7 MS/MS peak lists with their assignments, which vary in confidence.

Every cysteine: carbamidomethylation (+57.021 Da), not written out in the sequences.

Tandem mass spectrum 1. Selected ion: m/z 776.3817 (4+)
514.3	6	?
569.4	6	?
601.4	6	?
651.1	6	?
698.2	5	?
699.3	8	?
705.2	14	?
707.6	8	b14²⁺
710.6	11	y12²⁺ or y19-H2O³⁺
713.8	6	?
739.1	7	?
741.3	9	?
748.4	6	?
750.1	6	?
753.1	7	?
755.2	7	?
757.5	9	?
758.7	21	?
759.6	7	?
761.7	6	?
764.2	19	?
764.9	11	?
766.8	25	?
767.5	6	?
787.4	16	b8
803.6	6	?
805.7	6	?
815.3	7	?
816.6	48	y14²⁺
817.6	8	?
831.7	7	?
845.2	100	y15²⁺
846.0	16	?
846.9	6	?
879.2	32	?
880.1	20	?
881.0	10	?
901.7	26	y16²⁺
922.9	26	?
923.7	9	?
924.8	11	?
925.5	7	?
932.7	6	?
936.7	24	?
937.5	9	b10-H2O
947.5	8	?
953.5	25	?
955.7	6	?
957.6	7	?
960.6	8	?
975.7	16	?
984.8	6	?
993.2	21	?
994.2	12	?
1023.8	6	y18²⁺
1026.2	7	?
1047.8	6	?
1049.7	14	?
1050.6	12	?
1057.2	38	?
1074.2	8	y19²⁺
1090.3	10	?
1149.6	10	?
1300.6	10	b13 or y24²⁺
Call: LMLSGADVPATDELGPDQSIDDVIHHEVK with an M+1 precursor [0.85]
Formula: C133H213N35O48S
Calculated monoisotopic mass: 3100.5023 Da
Bond coverage: 6 of 28
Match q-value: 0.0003
Order taken from the database: L1-V8, P9-A10, D12-E13, P16-K29

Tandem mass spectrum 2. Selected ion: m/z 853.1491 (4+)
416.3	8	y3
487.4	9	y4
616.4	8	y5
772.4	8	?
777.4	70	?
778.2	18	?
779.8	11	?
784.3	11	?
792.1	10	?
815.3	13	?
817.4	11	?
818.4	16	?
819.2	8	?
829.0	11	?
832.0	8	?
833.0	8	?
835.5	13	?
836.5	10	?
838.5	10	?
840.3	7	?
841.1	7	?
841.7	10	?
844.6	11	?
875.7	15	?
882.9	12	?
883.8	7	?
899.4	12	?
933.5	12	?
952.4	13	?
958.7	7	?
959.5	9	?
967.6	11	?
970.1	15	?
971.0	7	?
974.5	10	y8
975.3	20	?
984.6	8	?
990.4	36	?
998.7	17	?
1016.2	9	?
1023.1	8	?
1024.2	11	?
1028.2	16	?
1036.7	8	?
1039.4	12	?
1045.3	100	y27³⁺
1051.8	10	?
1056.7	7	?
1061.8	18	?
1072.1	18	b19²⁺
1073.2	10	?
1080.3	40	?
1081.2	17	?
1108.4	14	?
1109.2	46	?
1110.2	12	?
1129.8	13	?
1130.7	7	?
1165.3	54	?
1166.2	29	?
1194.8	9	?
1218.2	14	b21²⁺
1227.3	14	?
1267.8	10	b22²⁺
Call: LYPSDDSTVHQPGEYDQPLYEVMQEALQR with an M+1 precursor [0.80]

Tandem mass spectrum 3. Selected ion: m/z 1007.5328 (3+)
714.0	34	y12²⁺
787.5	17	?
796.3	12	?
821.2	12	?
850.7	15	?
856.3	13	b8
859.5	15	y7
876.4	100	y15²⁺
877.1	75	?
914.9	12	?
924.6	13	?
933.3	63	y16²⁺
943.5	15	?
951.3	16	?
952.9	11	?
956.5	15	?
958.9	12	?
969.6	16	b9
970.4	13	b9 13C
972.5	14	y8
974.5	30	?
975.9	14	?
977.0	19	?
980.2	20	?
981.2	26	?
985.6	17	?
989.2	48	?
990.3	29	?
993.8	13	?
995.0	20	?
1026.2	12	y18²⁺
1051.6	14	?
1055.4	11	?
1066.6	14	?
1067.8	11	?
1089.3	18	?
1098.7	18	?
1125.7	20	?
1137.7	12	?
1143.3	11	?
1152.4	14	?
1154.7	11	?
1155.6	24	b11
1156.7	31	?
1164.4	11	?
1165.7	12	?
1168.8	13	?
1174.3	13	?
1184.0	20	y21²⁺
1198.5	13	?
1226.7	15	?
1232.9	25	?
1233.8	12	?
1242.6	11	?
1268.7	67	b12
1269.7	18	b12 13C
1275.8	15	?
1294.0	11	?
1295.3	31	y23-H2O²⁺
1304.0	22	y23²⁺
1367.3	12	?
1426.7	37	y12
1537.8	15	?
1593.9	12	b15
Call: ALVEIQTTLGELPEVPVEEINNDDILR with an M+1 precursor [0.90]
Formula: C132H219N33O47
Calculated monoisotopic mass: 3018.5761 Da
Bond coverage: 9 of 26
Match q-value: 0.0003
Order taken from the database: A1-E4, I5-Q6, G10-E11, P13-V15, P16-E19, N21-R27

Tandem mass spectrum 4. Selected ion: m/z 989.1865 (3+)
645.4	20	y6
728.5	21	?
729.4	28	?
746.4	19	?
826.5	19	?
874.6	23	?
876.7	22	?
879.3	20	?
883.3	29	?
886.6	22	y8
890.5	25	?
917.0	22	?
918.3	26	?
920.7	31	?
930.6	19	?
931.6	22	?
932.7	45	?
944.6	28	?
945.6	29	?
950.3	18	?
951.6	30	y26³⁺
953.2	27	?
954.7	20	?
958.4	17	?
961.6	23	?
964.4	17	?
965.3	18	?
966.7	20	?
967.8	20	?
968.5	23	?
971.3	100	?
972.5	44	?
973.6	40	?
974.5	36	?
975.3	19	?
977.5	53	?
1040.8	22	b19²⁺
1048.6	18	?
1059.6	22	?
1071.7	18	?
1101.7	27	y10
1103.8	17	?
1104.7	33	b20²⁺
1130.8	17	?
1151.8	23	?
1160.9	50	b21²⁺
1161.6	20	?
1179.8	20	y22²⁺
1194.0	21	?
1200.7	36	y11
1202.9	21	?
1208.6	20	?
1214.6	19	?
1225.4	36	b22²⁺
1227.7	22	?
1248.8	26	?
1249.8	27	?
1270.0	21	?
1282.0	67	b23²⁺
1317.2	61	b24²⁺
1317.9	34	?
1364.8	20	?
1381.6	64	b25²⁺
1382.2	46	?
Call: LQ(deam)VEHTVTEEVTGIDLVQSQIQIAEGK [0.55]; or LQVEHTVTEEVTGIDLVQSQIQIAEGK with an M+1 precursor [0.10]
Deamidation and a 13C precursor both add about 1 Da.

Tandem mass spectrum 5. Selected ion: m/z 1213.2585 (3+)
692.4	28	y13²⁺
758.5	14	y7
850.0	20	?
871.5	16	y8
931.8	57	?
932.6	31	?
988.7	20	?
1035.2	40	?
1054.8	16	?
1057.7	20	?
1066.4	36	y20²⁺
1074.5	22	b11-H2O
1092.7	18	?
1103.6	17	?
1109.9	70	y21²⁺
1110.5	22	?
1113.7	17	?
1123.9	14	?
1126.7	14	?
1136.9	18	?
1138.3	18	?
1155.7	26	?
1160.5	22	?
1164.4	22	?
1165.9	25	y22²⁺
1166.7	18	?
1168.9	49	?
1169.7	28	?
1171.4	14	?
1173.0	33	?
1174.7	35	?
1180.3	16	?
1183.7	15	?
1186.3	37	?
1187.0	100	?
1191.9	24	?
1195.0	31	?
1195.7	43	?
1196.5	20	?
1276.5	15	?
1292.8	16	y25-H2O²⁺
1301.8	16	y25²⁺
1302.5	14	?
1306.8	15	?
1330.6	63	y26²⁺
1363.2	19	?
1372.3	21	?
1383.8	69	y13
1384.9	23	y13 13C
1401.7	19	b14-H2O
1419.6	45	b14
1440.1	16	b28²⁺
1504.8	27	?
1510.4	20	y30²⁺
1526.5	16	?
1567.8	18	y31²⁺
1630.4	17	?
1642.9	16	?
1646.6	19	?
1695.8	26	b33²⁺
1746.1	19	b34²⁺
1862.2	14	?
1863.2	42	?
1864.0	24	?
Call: LFELDSDSAGGDVLSSSQMQDAPSSLQLQSPVVTK with an M+1 precursor [0.55]; or LFELDSDSAGGDVLSSSQMQ(deam)DAPSSLQLQSPVVTK [0.15]; or LFELDSDSAGGDVLSSSQMQDAPSSLQ(deam)LQSPVVTK [0.10]

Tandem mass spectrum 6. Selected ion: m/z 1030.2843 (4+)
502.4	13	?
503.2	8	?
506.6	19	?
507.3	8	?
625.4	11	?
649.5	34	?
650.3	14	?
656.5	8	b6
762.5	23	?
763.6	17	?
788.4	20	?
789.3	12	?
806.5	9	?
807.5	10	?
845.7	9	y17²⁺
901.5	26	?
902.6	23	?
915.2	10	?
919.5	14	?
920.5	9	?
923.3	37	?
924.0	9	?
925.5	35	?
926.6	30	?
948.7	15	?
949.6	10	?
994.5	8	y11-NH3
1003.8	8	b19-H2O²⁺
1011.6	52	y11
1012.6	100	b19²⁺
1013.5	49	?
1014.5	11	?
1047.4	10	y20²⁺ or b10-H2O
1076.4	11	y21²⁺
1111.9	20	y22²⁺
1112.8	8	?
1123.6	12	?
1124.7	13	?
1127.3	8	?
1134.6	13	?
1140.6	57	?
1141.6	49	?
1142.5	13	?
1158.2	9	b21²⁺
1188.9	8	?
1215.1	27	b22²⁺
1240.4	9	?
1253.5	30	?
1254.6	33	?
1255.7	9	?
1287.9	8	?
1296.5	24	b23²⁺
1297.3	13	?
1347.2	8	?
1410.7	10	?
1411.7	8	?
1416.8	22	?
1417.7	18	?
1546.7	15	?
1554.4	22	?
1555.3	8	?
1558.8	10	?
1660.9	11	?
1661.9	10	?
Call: INSLLDPQSPFLELSQLAGYQLYGEDDVPAGGIITGIGR with an M+1 precursor [0.45]; or INSLLDPQSPFLELSQLAGYQ(deam)LYGEDDVPAGGIITGIGR [0.10]
Deamidation and a 13C precursor both add about 1 Da.

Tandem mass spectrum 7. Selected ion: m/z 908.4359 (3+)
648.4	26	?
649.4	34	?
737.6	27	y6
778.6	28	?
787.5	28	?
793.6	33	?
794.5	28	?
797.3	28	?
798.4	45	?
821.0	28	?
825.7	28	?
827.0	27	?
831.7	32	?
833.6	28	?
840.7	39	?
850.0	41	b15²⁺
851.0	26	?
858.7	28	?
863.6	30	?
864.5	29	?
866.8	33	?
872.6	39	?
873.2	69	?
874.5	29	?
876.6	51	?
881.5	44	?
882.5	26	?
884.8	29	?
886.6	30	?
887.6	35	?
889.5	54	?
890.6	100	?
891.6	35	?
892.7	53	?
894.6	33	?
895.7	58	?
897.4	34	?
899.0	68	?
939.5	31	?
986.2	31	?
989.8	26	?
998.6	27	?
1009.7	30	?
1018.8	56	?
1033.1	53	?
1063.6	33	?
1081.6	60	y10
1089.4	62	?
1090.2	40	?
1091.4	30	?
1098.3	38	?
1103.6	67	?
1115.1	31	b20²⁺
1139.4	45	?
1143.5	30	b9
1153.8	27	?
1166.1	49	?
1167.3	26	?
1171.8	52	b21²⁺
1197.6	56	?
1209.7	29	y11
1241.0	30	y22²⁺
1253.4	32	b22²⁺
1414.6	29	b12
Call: LEQEFGEYFTAVVQGDTANEIYAK with an M+1 precursor [0.90]
Formula: C123H180N28O42
Calculated monoisotopic mass: 2721.2810 Da
Bond coverage: 10 of 23
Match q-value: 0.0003
Order taken from the database: L1-E2, Q3-F9, T10-V12, D16-A18, N19-E20, A23-K24

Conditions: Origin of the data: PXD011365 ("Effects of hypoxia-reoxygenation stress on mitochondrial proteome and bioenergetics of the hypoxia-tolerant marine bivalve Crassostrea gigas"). Material from Magallana gigas was analysed. Peptides were generated by digestion with trypsin. Fragment masses are of low resolution, good to about 0.5 m/z.